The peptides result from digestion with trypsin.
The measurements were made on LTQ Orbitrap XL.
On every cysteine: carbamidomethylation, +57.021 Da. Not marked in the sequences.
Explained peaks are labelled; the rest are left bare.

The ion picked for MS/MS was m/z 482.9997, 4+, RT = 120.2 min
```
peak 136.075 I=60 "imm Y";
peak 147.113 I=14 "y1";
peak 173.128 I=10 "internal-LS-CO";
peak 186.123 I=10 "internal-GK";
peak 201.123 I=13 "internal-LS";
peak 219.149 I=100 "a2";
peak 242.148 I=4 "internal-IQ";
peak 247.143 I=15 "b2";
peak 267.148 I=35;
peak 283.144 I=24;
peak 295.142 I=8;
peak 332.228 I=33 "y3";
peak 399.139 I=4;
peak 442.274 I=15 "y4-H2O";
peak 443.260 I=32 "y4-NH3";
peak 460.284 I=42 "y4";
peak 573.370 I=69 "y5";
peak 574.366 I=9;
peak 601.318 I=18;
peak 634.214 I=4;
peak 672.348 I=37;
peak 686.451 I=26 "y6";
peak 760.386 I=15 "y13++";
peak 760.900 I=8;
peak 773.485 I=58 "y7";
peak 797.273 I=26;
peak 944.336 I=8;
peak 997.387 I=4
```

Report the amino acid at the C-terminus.
Lysine, K.

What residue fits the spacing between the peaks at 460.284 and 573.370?
gap=113.086; residue=leucine or isoleucine (L/I); residue mass=113.084

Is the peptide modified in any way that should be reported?
No modifications to list.

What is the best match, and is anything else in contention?
VFYDKDCDLSIIQGKK
Probability: 99%
Lower-ranked matches: none found